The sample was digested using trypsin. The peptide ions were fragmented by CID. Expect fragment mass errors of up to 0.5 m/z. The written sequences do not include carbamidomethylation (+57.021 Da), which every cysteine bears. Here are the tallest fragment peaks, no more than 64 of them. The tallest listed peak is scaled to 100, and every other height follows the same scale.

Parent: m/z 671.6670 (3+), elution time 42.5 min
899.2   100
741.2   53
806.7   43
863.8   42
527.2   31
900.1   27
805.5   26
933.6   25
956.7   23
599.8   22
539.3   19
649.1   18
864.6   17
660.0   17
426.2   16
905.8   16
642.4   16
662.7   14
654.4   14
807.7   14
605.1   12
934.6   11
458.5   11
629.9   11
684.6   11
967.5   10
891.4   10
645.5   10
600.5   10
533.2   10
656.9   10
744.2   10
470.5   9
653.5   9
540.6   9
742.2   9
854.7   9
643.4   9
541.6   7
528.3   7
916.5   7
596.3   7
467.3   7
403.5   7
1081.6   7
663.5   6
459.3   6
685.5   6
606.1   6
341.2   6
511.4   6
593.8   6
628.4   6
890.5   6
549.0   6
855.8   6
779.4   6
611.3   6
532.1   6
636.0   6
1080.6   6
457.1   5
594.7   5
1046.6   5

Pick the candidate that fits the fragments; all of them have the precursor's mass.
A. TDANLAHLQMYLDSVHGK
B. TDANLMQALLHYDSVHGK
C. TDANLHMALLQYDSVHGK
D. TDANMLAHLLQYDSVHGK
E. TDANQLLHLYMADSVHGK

Answer: D
Per candidate, the matched b and y ions number 13 for A, 15 for B, 19 for C, 23 for D and 13 for E.

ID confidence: near certain, 99%
Peak identities: 341.2 = y3; 467.3 = y8^2; 527.2 = y5; 528.3 = y5 isotope; 533.2 = b5; 605.1 = b11^2; 628.4 = b6-H2O; 642.4 = y6; 643.4 = y6 isotope; 649.1 = y11^2; 684.6 = y12^2; 741.2 = y13^2; 744.2 = b13^2; 805.5 = y7; 806.7 = y14^2; 863.8 = y15^2; 899.2 = y16^2; 905.8 = b16^2; 916.5 = y8-NH3; 933.6 = y8; 934.6 = y8 isotope; 956.7 = y17^2; 967.5 = b9; 1046.6 = y9; 1080.6 = b10